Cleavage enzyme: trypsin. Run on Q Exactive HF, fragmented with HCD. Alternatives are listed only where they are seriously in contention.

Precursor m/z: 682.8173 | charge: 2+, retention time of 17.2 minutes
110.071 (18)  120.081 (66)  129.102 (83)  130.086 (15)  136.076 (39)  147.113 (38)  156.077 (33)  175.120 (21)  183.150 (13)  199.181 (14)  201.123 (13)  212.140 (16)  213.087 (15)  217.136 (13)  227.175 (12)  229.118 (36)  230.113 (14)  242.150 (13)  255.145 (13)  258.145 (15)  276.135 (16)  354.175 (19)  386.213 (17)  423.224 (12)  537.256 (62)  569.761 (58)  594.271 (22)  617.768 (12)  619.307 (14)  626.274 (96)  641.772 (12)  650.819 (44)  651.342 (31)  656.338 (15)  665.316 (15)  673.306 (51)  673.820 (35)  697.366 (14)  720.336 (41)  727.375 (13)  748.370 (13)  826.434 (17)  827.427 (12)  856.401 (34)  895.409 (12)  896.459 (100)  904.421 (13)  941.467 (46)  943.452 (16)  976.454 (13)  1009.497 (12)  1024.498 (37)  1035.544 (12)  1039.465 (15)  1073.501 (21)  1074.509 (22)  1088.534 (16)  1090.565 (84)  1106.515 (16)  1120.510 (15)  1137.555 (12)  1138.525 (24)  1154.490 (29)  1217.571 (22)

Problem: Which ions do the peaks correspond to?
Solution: 175.120 [y1 +R]; 386.213 [y3 +PN]; 748.370 [y6 +TNF]; 895.409 [y7 +M[Oxidation]]; 1039.465 [y9 +GS]; 1154.490 [y10 +D]; 626.274 [y11++ +P]; 594.271 [y11-CH4SO++]; 617.768 [y11-NH3++]; 183.150 [a2]; 650.819 [parent-CH4SO++]; 673.820 [parent-H2O++]; 120.081 [Imm-F]

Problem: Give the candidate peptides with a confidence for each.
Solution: LPDGSM[Oxidation]TNFPNR - 0.99
Likely co-fragmented peptide: RAEPSSVVDFEK (2+), giving 147.113 [y1]; 423.224 [y3]; 727.375 [b7]; 941.467 [b9]; 1088.534 [b10]; 1217.571 [b11]